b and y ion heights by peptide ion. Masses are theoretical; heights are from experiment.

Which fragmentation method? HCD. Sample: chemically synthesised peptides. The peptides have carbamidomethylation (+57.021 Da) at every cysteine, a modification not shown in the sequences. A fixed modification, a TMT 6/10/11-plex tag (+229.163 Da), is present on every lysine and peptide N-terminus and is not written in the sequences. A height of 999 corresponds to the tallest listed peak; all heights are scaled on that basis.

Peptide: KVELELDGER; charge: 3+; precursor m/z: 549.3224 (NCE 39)
```text
(175.119; 500) y1
(294.218; 160) b1(2+)
(304.162; 10) y2
(343.752; 80) b2(2+)
(361.183; 999) y3
(408.273; 480) b3(2+)
(464.815; 150) b4(2+)
(476.210; 50) y4
(529.337; 569) b5(2+)
(585.879; 130) b6(2+)
(587.428; 30) b1
(589.294; 110) y5
(643.392; 549) b7(2+)
(671.903; 140) b8(2+)
(718.337; 50) y6
(736.424; 120) b9(2+)
(815.539; 20) b3
(831.421; 80) y7
(960.463; 40) y8
(1057.666; 20) b5
(1059.532; 40) y9
```

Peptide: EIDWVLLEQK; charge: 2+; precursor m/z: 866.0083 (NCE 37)
```text
(359.213; 440) b1
(376.276; 260) y1
(472.297; 170) b2
(504.334; 330) y2
(587.324; 999) b3
(633.377; 290) y3
(746.461; 300) y4
(773.403; 400) b4
(859.545; 360) y5
(872.472; 450) b5
(958.613; 160) y6
(985.556; 340) b6
(1098.640; 150) b7
(1144.693; 230) y7
(1227.682; 120) b8
(1259.720; 100) y8
(1355.741; 40) b9
(1372.804; 60) y9
```

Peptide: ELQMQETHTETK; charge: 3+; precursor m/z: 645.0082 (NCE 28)
```text
(359.213; 40) b1
(376.276; 160) y1
(422.740; 460) y5(2+)
(472.297; 60) b2
(473.264; 490) y6(2+)
(477.323; 370) y2
(537.785; 70) y7(2+)
(600.355; 230) b3
(606.366; 599) y3
(613.805; 450) b8(2+)
(664.329; 490) b9(2+)
(667.335; 50) y9(2+)
(707.414; 999) y4
(728.851; 270) b10(2+)
(731.396; 170) b4
(779.374; 80) b11(2+)
(787.906; 60) y11(2+)
(844.473; 180) y5
(859.455; 130) b5
(945.520; 90) y6
(988.497; 340) b6
(1089.545; 360) b7
```

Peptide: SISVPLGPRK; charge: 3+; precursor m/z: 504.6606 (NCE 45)
```text
(315.218; 20) y3(2+)
(317.202; 340) b1
(343.729; 40) y4(2+)
(376.276; 380) y1
(400.271; 10) y5(2+)
(430.286; 320) b2
(448.798; 140) y6(2+)
(498.332; 40) y7(2+)
(517.318; 999) b3
(541.848; 60) y8(2+)
(568.853; 20) b9(2+)
(598.390; 220) y9(2+)
(616.387; 549) b4
(629.430; 20) y3
(686.451; 40) y4
(713.440; 30) b5
(799.535; 40) y5
(826.524; 30) b6
(883.545; 20) b7
(896.588; 340) y6
(995.656; 30) y7
(1082.688; 80) y8
```

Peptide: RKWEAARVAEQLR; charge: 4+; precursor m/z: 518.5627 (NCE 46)
```text
(175.119; 999) y1
(193.639; 40) b1(2+)
(288.203; 100) y2
(353.555; 120) b4(3+)
(386.271; 70) b1
(416.262; 260) y3
(452.947; 60) b7(3+)
(507.296; 200) y9(2+)
(529.829; 130) b4(2+)
(545.304; 260) y4
(552.663; 190) b10(3+)
(562.660; 50) y12(3+)
(565.348; 60) b5(2+)
(571.817; 60) y10(2+)
(595.349; 80) b11(3+)
(600.866; 130) b6(2+)
(616.341; 400) y5
(633.044; 360) b12(3+)
(664.857; 70) y11(2+)
(715.410; 280) y6
```

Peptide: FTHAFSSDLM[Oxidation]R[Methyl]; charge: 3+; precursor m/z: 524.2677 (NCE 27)
```text
(189.135; 50) y1
(308.176; 999) b3(2+)
(336.170; 10) y2
(343.695; 949) b4(2+)
(417.229; 320) b5(2+)
(443.210; 30) y7(2+)
(449.254; 90) y3
(460.745; 160) b6(2+)
(478.286; 110) b2
(478.729; 30) y8(2+)
(504.261; 20) b7(2+)
(547.258; 10) y9(2+)
(561.775; 140) b8(2+)
(564.281; 70) y4
(615.345; 210) b3
(618.317; 20) b9(2+)
(651.313; 150) y5
(686.382; 80) b4
(691.834; 10) b10(2+)
(738.345; 360) y6
(885.413; 240) y7
(956.451; 70) y8
```

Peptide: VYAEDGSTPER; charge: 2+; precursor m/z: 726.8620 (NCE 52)
```text
(175.119; 999) y1
(304.162; 40) y2
(329.239; 669) b1
(401.214; 190) y3
(492.302; 280) b2
(502.262; 20) y4
(563.339; 160) b3
(646.315; 150) y6
(692.382; 80) b4
(761.342; 10) y7
(807.409; 80) b5
(864.430; 30) b6
(951.462; 10) b7
```

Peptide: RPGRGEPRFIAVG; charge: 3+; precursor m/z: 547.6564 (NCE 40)
```text
(175.108; 333) y2
(348.727; 185) b4(2+)
(377.238; 185) b5(2+)
(386.271; 259) b1
(441.759; 629) b6(2+)
(490.285; 222) b7(2+)
(540.346; 111) b3
(551.312; 629) y10(2+)
(568.336; 111) b8(2+)
(628.349; 333) y12(2+)
(641.870; 111) b9(2+)
(698.412; 222) b10(2+)
(733.931; 481) b11(2+)
(759.451; 999) y7
(945.515; 259) y9
```

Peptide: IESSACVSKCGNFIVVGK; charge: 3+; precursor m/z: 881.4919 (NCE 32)
```text
(343.254; 519) b1
(376.276; 280) y1
(433.297; 999) y2
(472.297; 470) b2
(532.366; 779) y3
(559.329; 150) b3
(631.434; 819) y4
(646.361; 120) b4
(710.897; 450) b9(2+)
(717.398; 140) b5
(744.518; 430) y5
(790.473; 140) y10(2+)
(790.912; 260) b10(2+)
(819.423; 290) b11(2+)
(833.989; 450) y11(2+)
(883.524; 80) y12(2+)
(891.586; 210) y6
(949.979; 799) b13(2+)
(963.539; 120) y13(2+)
(976.497; 180) b7
(999.057; 160) y14(2+)
(1006.521; 769) b14(2+)
(1042.573; 120) y15(2+)
(1056.055; 490) b15(2+)
(1062.651; 210) y8
(1086.089; 270) y16(2+)
(1105.589; 340) b16(2+)
(1150.611; 330) y17(2+)
(1222.682; 140) y9
```